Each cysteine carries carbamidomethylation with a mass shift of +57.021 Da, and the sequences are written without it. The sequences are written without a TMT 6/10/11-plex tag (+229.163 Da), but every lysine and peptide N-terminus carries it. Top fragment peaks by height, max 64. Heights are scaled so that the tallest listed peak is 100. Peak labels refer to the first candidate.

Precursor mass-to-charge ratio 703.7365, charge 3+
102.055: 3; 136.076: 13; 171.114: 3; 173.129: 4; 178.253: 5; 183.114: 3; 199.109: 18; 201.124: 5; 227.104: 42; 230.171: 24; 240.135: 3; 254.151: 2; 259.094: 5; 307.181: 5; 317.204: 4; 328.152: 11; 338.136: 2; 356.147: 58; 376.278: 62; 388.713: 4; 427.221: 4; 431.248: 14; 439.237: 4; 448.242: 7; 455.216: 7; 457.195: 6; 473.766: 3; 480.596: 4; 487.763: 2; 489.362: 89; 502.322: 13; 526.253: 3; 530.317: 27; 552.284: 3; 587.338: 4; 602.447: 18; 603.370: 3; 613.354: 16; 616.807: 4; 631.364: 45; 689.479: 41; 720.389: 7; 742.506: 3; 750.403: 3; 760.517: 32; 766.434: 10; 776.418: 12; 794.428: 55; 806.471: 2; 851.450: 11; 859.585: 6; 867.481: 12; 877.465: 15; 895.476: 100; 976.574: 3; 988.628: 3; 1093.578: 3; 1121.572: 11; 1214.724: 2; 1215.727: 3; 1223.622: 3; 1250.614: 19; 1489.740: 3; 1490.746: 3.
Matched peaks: 376.28 y1 +K | 489.36 y2 +L | 602.45 y3 +I | 689.48 y4 +S | 760.52 y5 +A | 859.59 y6 +V | 988.63 y7 +E | 1214.72 y9 +PE | 317.20 b1 +S | 431.25 b2 +N | 530.32 b3 +V | 631.36 b4 +T | 794.43 b5 +Y | 895.48 b6 +T | 1121.57 b8 +PE | 1250.61 b9 +E | 742.51 y5-H2O | 613.35 b4-H2O | 776.42 b5-H2O | 877.47 b6-H2O | 1489.74 b12-H2O | 502.32 a3 | 603.37 a4 | 766.43 a5 | 867.48 a6 | 1093.58 a8 | 171.11 internal VA | 173.13 internal VT-CO | 183.11 internal VT-H2O | 199.11 internal TP | 201.12 internal VT | 227.10 internal PE | 259.09 internal EE | 328.15 internal TPE | 338.14 internal PEE-H2O | 356.15 internal PEE | 455.22 internal PEEV | 457.20 internal TPEE | 526.25 internal PEEVA | 102.06 imm(E) | 136.08 imm(Y) | 230.17 whole tag | 1215.73 y9 isotope | 1490.75 b12-H2O isotope
Top candidate: SNVTYTPEEVASILK
Confidence: 99%
Close rivals: none found
Theoretical neutral mass: 2108.1771 Da | Error: +5.0 ppm | Matched intensity: 91% | Bonds covered: 13 of 14 | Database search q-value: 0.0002 | Source protein: DNA binding domain protein, excisionase family (Dhaf_4561, B8FWR4) | Protein positions: 2-16 | Organism: Desulfitobacterium hafniense | Residues whose order the peaks leave open: P7-E8

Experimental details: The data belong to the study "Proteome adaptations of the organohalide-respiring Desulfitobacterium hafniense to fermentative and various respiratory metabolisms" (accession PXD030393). Species of origin: Desulfitobacterium hafniense DCB-2. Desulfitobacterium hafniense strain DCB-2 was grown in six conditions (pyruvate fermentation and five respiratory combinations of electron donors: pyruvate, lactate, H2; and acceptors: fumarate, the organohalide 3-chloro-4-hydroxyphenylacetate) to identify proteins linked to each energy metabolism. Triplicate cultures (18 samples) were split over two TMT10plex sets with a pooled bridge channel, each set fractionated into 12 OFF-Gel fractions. Experimental condition: strain: DCB-2; material: cells; extract: OFF-Gel peptide fraction; fraction: 02. The digesting enzyme was trypsin. Tandem mass spectra were obtained on Orbitrap Fusion Lumos by means of HCD fragmentation.